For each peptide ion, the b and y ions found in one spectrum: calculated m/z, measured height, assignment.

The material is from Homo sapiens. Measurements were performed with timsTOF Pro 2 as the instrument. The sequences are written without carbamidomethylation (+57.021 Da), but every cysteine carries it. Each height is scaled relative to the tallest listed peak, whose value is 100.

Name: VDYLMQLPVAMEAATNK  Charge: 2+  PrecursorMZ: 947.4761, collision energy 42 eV
> 261.156 38 "y2"
> 378.166 72 "b3"
> 491.250 100 "b4"
> 504.278 40 "y5"
> 622.291 72 "b5"
> 633.320 62 "y6"
> 750.349 85 "b6"
> 764.361 75 "y7"
> 835.398 17 "y8"
> 863.433 43 "b7"
> 960.486 40 "b8"
> 1031.519 52 "y10"
> 1272.662 58 "y12"

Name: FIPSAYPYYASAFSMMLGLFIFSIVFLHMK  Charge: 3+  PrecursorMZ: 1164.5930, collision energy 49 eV
> 261.160 35 "b2"
> 415.212 32 "y3"
> 516.282 83 "b5"
> 528.296 41 "y4"
> 561.312 61 "y9++"
> 617.854 100 "y10++"
> 675.365 18 "y5"
> 679.345 36 "b6"
> 776.441 88 "y13++"
> 887.517 39 "y7"
> 1121.618 15 "y9"
> 1234.702 47 "y10"

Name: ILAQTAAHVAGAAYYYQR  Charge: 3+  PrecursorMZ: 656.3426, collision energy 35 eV
> 227.175 57 "b2"
> 303.178 50 "y2"
> 315.156 40 "y4++"
> 396.687 59 "y5++"
> 403.730 41 "b8++"
> 426.271 10 "b4"
> 466.241 38 "y3"
> 517.293 22 "b11++"
> 527.319 46 "b5"
> 552.812 54 "b12++"
> 581.288 40 "y10++"
> 588.330 50 "b13++"
> 598.356 21 "b6"
> 629.304 55 "y4"
> 649.817 78 "y11++"
> 669.393 46 "b7"
> 669.862 59 "b14++"
> 685.336 11 "y12++"
> 720.855 53 "y13++"
> 751.394 21 "b15++"
> 771.378 69 "y14++"
> 792.367 49 "y5"
> 806.452 21 "b8"
> 835.408 100 "y15++"
> 863.405 22 "y6"
> 870.926 60 "y16++"
> 905.520 22 "b9"
> 927.468 11 "y17++"
> 934.442 36 "y7"
> 991.463 39 "y8"
> 1062.500 9 "y9"
> 1161.569 9 "y10"
> 1175.653 11 "b13"